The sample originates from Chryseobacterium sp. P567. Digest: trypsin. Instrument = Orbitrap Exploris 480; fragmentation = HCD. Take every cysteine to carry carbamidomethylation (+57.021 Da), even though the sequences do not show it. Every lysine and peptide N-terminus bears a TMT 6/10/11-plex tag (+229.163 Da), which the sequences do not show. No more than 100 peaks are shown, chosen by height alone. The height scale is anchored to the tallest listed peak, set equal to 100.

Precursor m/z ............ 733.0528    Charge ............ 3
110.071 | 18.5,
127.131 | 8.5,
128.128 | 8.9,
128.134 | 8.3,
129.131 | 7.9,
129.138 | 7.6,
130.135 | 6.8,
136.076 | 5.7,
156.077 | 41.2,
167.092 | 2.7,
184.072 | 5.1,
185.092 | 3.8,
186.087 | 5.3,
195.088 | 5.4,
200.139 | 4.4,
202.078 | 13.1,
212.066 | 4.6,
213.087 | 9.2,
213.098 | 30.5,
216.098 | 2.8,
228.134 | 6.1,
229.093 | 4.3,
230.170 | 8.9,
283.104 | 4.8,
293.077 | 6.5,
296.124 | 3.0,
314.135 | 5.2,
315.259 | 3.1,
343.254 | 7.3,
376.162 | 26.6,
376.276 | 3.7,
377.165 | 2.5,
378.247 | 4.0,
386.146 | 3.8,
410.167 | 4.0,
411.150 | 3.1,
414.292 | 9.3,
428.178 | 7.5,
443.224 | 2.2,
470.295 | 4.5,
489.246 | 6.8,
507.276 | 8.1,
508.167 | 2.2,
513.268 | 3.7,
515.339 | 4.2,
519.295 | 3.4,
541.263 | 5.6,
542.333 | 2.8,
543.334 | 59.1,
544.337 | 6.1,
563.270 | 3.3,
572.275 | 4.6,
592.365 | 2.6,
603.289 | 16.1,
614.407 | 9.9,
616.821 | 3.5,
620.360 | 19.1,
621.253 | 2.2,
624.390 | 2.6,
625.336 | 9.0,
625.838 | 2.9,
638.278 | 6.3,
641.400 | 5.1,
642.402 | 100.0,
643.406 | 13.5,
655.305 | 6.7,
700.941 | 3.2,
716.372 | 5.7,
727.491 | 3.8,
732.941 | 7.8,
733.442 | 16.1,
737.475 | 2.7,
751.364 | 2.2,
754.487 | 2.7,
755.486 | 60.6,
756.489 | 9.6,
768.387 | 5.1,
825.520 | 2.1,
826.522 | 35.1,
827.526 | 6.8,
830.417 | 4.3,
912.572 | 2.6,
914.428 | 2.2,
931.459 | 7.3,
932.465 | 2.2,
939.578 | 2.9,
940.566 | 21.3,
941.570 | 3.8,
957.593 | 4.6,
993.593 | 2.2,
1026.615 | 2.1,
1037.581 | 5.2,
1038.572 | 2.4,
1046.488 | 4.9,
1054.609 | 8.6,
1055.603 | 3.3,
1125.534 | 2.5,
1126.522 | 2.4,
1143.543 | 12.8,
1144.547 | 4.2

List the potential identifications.
LAEVLANNPDTNINIYGH
Probability: 99%

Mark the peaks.
ion	m/z
b4	642.402
b5	755.486
b3	543.334
y1	156.077
b6	826.522
y2	213.098
y3	376.162
b7	940.566
imm. H	110.071
y5	603.289
b4 M+1	643.406
y10	1143.543
a4	614.407
b5 M+1	756.489
b2	414.292
internal PD	213.087
tag reporter	128.128
cleaved tag	230.170
b8	1054.609
tag reporter	127.131
tag reporter	128.134
tag reporter	129.131
tag reporter	129.138
internal NPDT	428.178
y8	931.459
b1	343.254
y4	489.246
b6 M+1	827.526
tag reporter	130.135
internal PDTNIN	655.305
internal NI	228.134
b3 M+1	544.337
y6	716.372
imm. Y	136.076
internal PDTNI	541.263
y2-H2O	195.088
internal AN	186.087
b8-NH3	1037.581
internal PDT	314.135
y9	1046.488
y10^2	572.275
internal NI-CO	200.139
internal NN	229.093
y7	830.417
a3	515.339
y10 M+1	1144.547
b7 M+1	941.570
internal PD-CO	185.092
a5	727.491
b8 M+1	1055.603
y10-H2O^2	563.270
a1	315.259
internal PDT-H2O	296.124
internal TN	216.098
b5-H2O	737.475
a7	912.572
b4-H2O	624.390
y3 M+1	377.165
y10-H2O	1125.534
y10-NH3	1126.522
y8 M+1	932.465
internal TNIN	443.224
a8	1026.615

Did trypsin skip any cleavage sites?
Zero.

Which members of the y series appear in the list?
y1, y2, y3, y4, y5, y6, y7, y8, y9 and y10.

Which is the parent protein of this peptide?
OmpA family protein (EU348_16820, A0A411DQU0, Chryseobacterium indologenes), residues 133 to 150.